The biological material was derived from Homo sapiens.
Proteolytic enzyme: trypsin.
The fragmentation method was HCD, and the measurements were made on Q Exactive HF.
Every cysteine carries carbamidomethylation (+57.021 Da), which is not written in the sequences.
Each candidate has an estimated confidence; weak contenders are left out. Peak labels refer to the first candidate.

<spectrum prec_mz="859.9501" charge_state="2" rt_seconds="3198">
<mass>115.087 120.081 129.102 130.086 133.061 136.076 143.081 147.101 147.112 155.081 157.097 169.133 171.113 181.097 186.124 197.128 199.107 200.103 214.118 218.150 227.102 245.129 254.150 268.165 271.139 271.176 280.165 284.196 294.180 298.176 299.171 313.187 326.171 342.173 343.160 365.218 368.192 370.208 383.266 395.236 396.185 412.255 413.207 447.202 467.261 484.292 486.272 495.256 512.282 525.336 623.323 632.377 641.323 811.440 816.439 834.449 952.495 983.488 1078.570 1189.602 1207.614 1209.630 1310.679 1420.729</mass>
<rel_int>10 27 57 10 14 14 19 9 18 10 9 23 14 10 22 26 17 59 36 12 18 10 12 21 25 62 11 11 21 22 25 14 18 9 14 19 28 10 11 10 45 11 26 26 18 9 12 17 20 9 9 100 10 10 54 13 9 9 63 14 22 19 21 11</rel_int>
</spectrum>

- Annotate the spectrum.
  {"115.087": "a_2", "120.081": "immonium F", "129.102": "y_1-H2O", "130.086": "y_1-NH3", "143.081": "b_2", "147.112": "y_1", "155.081": "PG internal", "157.097": "GV internal", "171.113": "GL internal", "186.124": "VN-CO internal", "199.107": "EP-CO internal", "200.103": "b_3", "214.118": "VN internal", "218.150": "y_2", "227.102": "EP internal", "245.129": "PF internal", "268.165": "PGL internal", "271.139": "GVN internal", "271.176": "a_4", "299.171": "b_4", "313.187": "VNV internal", "326.171": "VEP internal", "343.160": "NVE internal", "365.218": "y_3", "370.208": "GVNV internal", "396.185": "b_5-NH3", "447.202": "PFW(+15.99) internal", "486.272": "PGLFA internal", "495.256": "b_6-NH3", "512.282": "b_6", "632.377": "y_6", "641.323": "b_7", "834.449": "y_7", "1078.570": "y_9", "1189.602": "y_10-H2O", "1207.614": "y_10", "1420.729": "y_12"}

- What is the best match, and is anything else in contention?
  - AAGVNVEPFW(+15.99)PGLFAK	strong

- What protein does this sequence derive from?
  Large ribosomal subunit protein P1 (RPLP1, P05386), residues 34 to 49.